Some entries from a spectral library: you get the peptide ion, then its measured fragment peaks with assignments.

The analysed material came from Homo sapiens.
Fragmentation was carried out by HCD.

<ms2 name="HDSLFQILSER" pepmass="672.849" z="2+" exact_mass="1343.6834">
<masses>110.064 110.072 157.968 158.991 160.096 175.119 177.091 181.109 213.292 235.081 236.066 241.998 253.093 253.149 256.133 284.008 292.105 313.025 322.113 340.124 359.146 391.192 435.197 453.211 502.027 504.279 600.274 617.359 663.846 728.337 745.416 892.491 1005.576 1049.504 1074.589 1092.604 1207.629 1211.558</masses>
<heights>4.0 82.0 2.9 2.7 2.8 18.8 2.7 9.6 3.0 5.5 3.8 3.3 99.7 3.3 3.8 4.1 5.5 15.4 6.1 20.1 6.2 15.2 14.5 5.9 4.6 15.8 5.9 8.7 31.6 6.7 23.8 55.2 25.6 4.9 7.4 100.0 83.2 5.0</heights>
<annotation>"" "Imm-H" "" "" "" "y1" "" "" "" "b2-18" "" "" "b2" "" "" "" "" "" "b3-18" "b3" "" "y3" "b4-18" "b4" "" "y4" "b5" "y5" "precursor-18^2" "b6" "y6" "y7" "y8" "" "y9-18" "y9" "y10" ""</annotation>
</ms2>
Match confidence: firm, 99%

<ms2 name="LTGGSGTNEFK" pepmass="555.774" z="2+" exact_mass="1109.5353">
<masses>125.107 129.102 130.086 142.123 147.113 152.107 159.077 169.134 187.127 187.144 187.161 197.129 215.139 216.099 254.149 294.181 296.140 382.677 464.882 496.111 537.269 546.772 670.220 677.326 695.341 782.368 839.392 878.401 896.411 989.455 997.462 1007.439 1008.462</masses>
<heights>6.0 1.2 1.4 29.6 5.3 11.4 2.0 6.9 2.6 60.3 2.3 6.2 43.7 1.4 8.0 13.8 1.1 1.4 1.2 1.4 1.8 2.1 1.3 2.0 10.7 8.1 13.6 6.7 100.0 1.7 16.0 5.4 2.3</heights>
<annotation>"" "y1-18" "y1-17" "" "y1" "" "int(TG)" "" "" "a2" "" "b2-18" "b2" "int(TN)" "b3-18" "y2" "" "y7-18^2" "" "" "y4" "precursor-18^2" "" "y6-18" "y6" "y7" "y8" "y9-18" "y9" "" "y10" "" ""</annotation>
</ms2>
Match confidence: firm, 99%

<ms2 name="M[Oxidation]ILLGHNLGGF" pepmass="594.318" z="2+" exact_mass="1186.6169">
<masses>110.072 120.082 124.113 129.103 130.033 130.087 136.076 141.103 147.113 148.043 152.108 166.087 169.134 175.120 177.103 195.089 197.129 205.098 213.087 223.109 228.136 233.133 249.161 261.128 269.107 280.131 282.183 285.011 292.203 298.147 309.131 310.181 310.213 346.216 353.068 355.072 356.202 357.070 374.213 383.204 393.216 398.214 421.257 422.216 423.298 440.760 450.249 474.284 479.240 481.189 487.297 507.256 518.273 535.300 536.258 562.319 563.331 592.321 617.382 620.390 631.352 644.320 648.385 649.369 666.299 670.410 681.379 684.314 701.340 705.408 708.372 725.060 725.391 725.726 731.426 752.390 762.426 779.411 789.949 795.421 797.404 814.424 844.503 852.439 880.534 881.515 894.433 901.528 908.509 909.501 910.490 919.553 927.508 937.508 958.542 965.534 994.526 1022.546 1040.586 1050.579</masses>
<heights>2.6 40.7 3.3 3.3 2.3 1.5 2.9 4.3 1.3 1.4 3.0 37.1 25.7 4.2 25.0 1.6 6.6 3.6 1.4 18.9 4.4 100.0 1.4 55.6 5.5 8.3 4.8 3.0 4.1 1.3 3.5 1.5 7.5 2.6 12.1 16.8 1.4 4.3 55.2 1.3 1.6 2.6 2.8 9.4 2.9 4.2 4.4 4.4 5.6 2.6 3.6 3.7 1.5 14.8 3.6 3.8 3.3 4.8 2.6 1.3 1.6 8.0 10.6 3.6 1.4 5.3 1.5 1.3 32.5 5.8 1.2 7.5 8.4 1.4 1.6 2.0 5.5 1.4 1.5 7.0 5.3 36.2 3.0 1.4 4.7 1.5 4.5 3.0 14.0 10.3 6.4 1.3 49.5 3.0 1.3 11.5 1.3 7.5 3.8 3.5</heights>
<annotation>"Imm-H" "Imm-F" "" "" "" "" "" "" "" "" "" "y1" "" "" "" "int(GH)" "b2-64" "y2-18" "" "y2" "int(NL)" "a2" "" "b2" "" "y3" "" "" "" "" "int(GHN)" "" "b3-64" "a3" "" "" "b3-18" "" "b3" "" "y4" "b7^2" "int(LLGH)" "int(LGHN)" "b4-64" "" "" "" "" "" "b4" "y5" "" "" "" "precursor-64^2" "" "" "b6-64" "" "" "y6" "" "" "" "" "b6" "y7-17" "y7" "" "" "" "" "" "b7-64" "" "" "" "" "b7" "y8-17" "y8" "b8-64" "" "" "" "" "b9-64" "b8" "" "y9-17" "" "y9" "" "" "b9" "" "b10" "y10" ""</annotation>
</ms2>
Match confidence: firm, 99%

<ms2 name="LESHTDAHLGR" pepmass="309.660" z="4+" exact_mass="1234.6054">
<masses>110.072 110.079 110.083 112.087 115.087 116.071 126.056 136.087 142.006 152.082 158.093 164.082 166.061 167.094 171.077 172.108 173.093 175.120 179.093 181.109 189.089 192.078 193.109 195.089 197.104 198.088 199.072 207.089 208.073 209.105 213.993 215.115 215.140 217.084 221.151 223.156 225.099 232.142 239.116 241.647 251.153 258.620 259.647 266.978 267.626 267.885 274.130 277.165 281.623 282.010 284.011 290.127 292.106 296.821 302.824 306.121 318.122 322.190 324.132 325.832 328.199 331.632 331.836 334.680 336.132 345.226 348.648 354.142 357.653 362.843 366.659 368.845 376.199 379.174 385.204 390.196 397.186 407.168 419.169 423.166 425.182 437.178 441.176 444.729 462.213 482.286 494.204 508.186 512.213 516.183 534.196 552.208 553.323 570.217 605.233 623.244 641.260 668.351 769.400 779.391</masses>
<heights>83.0 3.3 2.6 2.1 1.1 2.6 4.9 2.5 2.4 2.1 10.5 1.2 3.1 1.6 8.0 3.2 1.2 23.4 3.0 6.9 3.3 7.4 1.1 4.2 4.0 1.9 3.7 3.4 4.1 18.9 2.4 11.3 6.3 6.2 1.0 2.5 15.3 43.5 4.5 34.5 4.7 3.6 6.1 5.7 3.4 3.4 3.4 27.6 2.0 1.1 2.3 3.0 5.0 5.4 3.9 3.1 6.7 2.9 2.9 3.3 6.0 1.8 2.3 3.8 17.4 100.0 1.1 8.1 6.2 3.2 5.8 3.3 2.5 2.3 10.5 2.5 2.5 4.6 4.0 2.1 6.5 5.2 2.6 6.2 2.4 14.1 3.2 2.7 2.0 1.7 14.6 22.2 15.7 1.8 3.7 9.1 2.0 6.2 4.8 2.1</heights>
<annotation>"Imm-H" "" "" "Imm-R-17" "" "" "" "" "" "" "y1-17" "" "" "" "" "" "" "y1" "" "int(AH-28)" "int(ES-28)" "" "" "" "int(SH-28)" "" "int(ES-18)" "int(SH-18)" "" "int(AH)" "" "y2-17" "a2" "int(ES)" "" "int(HL-28)" "int(SH)" "y2" "int(HT)" "y4^2" "int(HL)" "" "" "" "" "" "" "y5^2" "" "" "" "" "" "" "y8^3" "" "" "int(AHL)" "int(DAH)" "" "y3-17" "" "y9^3" "y6^2" "int(ESH-18)" "y3" "" "int(ESH)" "" "" "" "" "y7-18^2" "" "y7^2" "" "" "" "" "" "int(HTDA)" "" "int(SHTD)" "y8-18^2" "" "y4" "" "" "" "" "" "" "y5" "" "" "" "" "y6" "y7" ""</annotation>
</ms2>
Match confidence: firm, 99%